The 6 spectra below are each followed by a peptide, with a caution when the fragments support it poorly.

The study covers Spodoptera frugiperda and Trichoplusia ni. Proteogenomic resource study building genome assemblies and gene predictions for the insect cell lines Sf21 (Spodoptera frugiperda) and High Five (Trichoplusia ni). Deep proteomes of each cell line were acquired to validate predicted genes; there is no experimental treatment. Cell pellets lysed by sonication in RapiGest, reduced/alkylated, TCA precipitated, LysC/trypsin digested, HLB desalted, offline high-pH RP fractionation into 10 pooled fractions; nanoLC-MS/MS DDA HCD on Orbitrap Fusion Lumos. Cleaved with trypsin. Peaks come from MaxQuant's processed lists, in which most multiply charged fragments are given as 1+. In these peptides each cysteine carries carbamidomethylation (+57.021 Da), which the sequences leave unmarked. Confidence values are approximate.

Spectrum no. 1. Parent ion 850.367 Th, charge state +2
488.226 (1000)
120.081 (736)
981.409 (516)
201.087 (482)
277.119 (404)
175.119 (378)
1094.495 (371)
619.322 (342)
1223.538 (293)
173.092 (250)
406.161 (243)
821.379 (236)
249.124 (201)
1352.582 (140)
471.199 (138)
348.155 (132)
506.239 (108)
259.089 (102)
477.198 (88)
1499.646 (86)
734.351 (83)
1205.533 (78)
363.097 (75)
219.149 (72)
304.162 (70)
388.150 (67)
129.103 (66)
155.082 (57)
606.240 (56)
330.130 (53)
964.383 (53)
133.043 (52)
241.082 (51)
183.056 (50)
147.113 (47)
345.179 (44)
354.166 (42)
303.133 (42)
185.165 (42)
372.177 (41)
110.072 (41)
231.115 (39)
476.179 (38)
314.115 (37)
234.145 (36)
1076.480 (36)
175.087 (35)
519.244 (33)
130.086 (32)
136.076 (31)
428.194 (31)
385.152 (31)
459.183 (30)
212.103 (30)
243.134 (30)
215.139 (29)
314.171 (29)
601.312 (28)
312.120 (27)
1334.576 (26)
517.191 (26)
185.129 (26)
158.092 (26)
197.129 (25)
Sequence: AEFEELCSDLW(+15.99)ER
Confidence: probable, 90%
Matched peaks: y_1 175.119 | y_2 304.162 | y_3 506.239 | y_4 619.322 | y_5 734.351 | y_6 821.379 | y_7 981.409 | y_8 1094.495 | y_9 1223.538 | y_10 1352.582 | y_11 1499.646 | b_2 201.087 | b_3 348.155 | b_4 477.198 | b_5 606.240 | y_1-NH3 158.092 | y_3-H2O 488.226 | y_4-H2O 601.312 | y_7-NH3 964.383 | y_8-H2O 1076.480 | y_9-H2O 1205.533 | y_10-H2O 1334.576 | b_4-H2O 459.183 | a_2 173.092 | int(EL-CO) 215.139 | int(EL) 243.134 | int(EF-CO) 249.124 | int(EF) 277.119 | int(EEL-H2O) 354.166 | int(CSD) 363.097 | int(EEL) 372.177 | int(EFE-H2O) 388.150 | int(EFE) 406.161 | int(LCSD) 476.179 | int(FEEL) 519.244 | imm(F) 120.081 | imm(C(cam)) 133.043

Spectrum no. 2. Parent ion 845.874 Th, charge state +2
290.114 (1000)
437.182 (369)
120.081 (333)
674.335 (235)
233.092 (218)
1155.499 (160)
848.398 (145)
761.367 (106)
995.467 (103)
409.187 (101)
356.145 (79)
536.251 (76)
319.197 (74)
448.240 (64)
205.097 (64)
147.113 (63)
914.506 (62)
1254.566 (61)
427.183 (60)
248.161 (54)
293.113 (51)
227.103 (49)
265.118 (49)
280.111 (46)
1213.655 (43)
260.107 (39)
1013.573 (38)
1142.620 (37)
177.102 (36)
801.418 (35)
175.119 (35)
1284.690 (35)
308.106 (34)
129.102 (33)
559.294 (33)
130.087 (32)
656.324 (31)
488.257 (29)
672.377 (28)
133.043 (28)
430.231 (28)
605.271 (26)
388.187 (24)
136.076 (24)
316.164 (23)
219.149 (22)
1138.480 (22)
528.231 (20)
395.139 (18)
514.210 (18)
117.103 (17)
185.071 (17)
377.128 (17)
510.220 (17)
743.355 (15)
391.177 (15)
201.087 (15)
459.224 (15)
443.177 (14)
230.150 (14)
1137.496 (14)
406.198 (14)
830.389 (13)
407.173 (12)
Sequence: (+27.99)-GFGFVCFSSPEEATK
Confidence: probable, 90%
Matched peaks: y_1 147.113 | y_2 248.161 | y_3 319.197 | y_4 448.240 | y_6 674.335 | y_7 761.367 | y_8 848.398 | y_9 995.467 | y_10 1155.499 | y_11 1254.566 | b_2 233.092 | b_3 290.114 | b_4 437.182 | b_5 536.251 | y_1-H2O 129.102 | y_1-NH3 130.087 | y_2-H2O 230.150 | y_4-H2O 430.231 | y_6-H2O 656.324 | y_7-H2O 743.355 | y_8-H2O 830.389 | y_10-H2O 1137.496 | y_10-NH3 1138.480 | a_2 205.097 | a_4 409.187 | int(EA) 201.087 | int(PE) 227.103 | int(VC) 260.107 | int(CF-CO) 280.111 | int(CF) 308.106 | int(PEE) 356.145 | int(CFS-H2O) 377.128 | int(CFS) 395.139 | int(FVC) 407.173 | int(PEEA) 427.183 | int(SPEE) 443.177 | int(PEEAT) 528.231 | imm(F) 120.081 | imm(C(cam)) 133.043

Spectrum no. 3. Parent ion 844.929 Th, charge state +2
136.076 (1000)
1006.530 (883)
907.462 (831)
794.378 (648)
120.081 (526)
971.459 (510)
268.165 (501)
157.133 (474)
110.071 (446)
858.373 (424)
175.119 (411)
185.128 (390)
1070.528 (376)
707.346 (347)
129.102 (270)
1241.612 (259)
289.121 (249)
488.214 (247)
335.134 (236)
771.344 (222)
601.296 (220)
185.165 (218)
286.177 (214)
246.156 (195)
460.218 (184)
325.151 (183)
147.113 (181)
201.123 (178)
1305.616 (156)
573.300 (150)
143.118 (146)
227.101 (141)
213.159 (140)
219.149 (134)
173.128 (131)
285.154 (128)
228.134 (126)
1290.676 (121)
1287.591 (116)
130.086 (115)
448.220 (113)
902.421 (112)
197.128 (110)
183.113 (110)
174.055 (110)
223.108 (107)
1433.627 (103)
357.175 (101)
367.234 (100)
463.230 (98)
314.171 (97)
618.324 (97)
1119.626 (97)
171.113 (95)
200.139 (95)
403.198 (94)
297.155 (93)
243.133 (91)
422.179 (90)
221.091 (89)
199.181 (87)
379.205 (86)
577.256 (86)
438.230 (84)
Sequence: GLYGNIVLSGGSTM(+15.99)FR as its M+1 isotope
Confidence: probable, 90%
Matched peaks: y_1 175.119 | y_7 771.344 | y_8 858.373 | y_9 971.459 | y_10 1070.528 | b_2 171.113 | b_6 618.324 | y_7-CH4SO 707.346 | y_8-CH4SO 794.378 | y_9-CH4SO 907.462 | y_10-CH4SO 1006.530 | y_13-CH4SO 1290.676 | b_5-NH3 488.214 | b_6-NH3 601.296 | a_2 143.118 | int(GNI) 285.154 | int(YGN) 335.134 | int(LYGN) 448.220 | imm(F) 120.081 | imm(Y) 136.076

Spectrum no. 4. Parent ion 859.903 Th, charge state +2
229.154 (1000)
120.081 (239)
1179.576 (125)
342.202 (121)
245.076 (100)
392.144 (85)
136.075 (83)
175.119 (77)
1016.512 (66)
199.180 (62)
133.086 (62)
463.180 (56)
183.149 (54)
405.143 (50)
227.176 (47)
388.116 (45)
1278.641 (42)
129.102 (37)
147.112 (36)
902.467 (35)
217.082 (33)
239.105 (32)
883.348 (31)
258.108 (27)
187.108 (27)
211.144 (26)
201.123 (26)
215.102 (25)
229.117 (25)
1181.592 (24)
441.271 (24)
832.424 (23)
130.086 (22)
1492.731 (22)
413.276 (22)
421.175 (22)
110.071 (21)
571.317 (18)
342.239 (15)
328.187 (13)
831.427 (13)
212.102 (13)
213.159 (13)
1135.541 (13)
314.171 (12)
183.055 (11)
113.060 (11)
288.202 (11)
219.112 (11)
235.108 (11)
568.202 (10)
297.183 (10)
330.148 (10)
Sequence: DEFAYQEM(+15.99)ISFLPL
Confidence: favoured, 80%
Matched peaks: y_2 229.154 | y_3 342.239 | b_2 245.076 | b_3 392.144 | b_4 463.180 | b_7 883.348 | y_2-H2O 211.144 | a_2 217.082 | int(IS) 201.123 | int(FA) 219.112 | int(AY) 235.108 | int(QE) 258.108 | int(QEM(+15.99)) 405.143 | int(YQEM(+15.99)) 568.202 | imm(F) 120.081 | imm(Y) 136.075

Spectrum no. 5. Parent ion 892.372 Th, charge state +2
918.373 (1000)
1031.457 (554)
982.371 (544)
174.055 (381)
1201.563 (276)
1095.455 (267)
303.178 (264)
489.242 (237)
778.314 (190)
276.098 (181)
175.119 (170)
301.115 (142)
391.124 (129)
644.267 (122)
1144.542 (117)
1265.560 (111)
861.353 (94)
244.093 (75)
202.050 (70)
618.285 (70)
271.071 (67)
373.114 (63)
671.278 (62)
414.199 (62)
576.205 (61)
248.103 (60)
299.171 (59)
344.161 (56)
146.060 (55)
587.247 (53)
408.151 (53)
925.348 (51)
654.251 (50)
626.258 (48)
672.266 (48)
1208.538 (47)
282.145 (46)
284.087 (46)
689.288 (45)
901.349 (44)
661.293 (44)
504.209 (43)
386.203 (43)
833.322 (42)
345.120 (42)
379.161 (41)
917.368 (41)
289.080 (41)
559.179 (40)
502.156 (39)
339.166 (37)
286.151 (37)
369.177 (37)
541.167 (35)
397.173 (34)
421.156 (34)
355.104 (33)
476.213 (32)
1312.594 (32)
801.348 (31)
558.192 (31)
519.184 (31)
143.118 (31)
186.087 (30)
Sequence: GW(+31.99)DQGLIGM(+15.99)CEGEQR
Confidence: probable, 90%
Matched peaks: y_1 175.119 | y_2 303.178 | y_4 489.242 | y_5 618.285 | y_6 778.314 | y_7 925.348 | y_8 982.371 | y_9 1095.455 | y_10 1208.538 | y_11 1265.560 | b_2 276.098 | b_3 391.124 | b_4 519.184 | b_5 576.205 | b_6 689.288 | y_2-NH3 286.151 | y_7-CH4SO 861.353 | y_8-CH4SO 918.373 | y_9-CH4SO 1031.457 | y_10-CH4SO 1144.542 | y_11-CH4SO 1201.563 | b_3-H2O 373.114 | b_4-NH3 502.156 | b_5-H2O 558.192 | b_5-NH3 559.179 | b_6-H2O 671.278 | b_6-NH3 672.266 | a_2 248.103 | a_6 661.293 | int(QGL) 299.171 | int(DQG) 301.115 | int(DQGL) 414.199

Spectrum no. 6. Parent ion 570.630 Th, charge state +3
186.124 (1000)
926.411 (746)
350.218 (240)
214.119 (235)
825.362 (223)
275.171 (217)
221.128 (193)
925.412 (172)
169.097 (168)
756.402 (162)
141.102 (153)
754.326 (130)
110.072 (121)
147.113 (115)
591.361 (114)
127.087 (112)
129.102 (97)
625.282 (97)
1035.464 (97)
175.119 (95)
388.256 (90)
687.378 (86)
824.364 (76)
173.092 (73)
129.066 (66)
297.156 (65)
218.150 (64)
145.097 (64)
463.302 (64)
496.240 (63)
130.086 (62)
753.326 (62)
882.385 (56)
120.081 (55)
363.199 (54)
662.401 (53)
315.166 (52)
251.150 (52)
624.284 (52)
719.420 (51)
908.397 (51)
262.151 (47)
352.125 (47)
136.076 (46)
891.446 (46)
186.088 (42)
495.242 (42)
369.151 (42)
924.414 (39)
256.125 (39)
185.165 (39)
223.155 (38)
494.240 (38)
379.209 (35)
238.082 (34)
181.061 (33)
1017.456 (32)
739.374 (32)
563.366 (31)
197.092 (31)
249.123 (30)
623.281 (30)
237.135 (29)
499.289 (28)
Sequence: IVHLQAGQCGNQIGSK
Confidence: probable, 85%
Matched peaks: y_1 147.113 | y_9 2+ 496.240 | b_3 350.218 | b_4 463.302 | b_5 591.361 | b_6 662.401 | b_7 719.420 | y_1-H2O 129.102 | y_1-NH3 130.086 | y_6-NH3 2+ 315.166 | a_2 185.165 | a_5 563.366 | imm(H) 110.072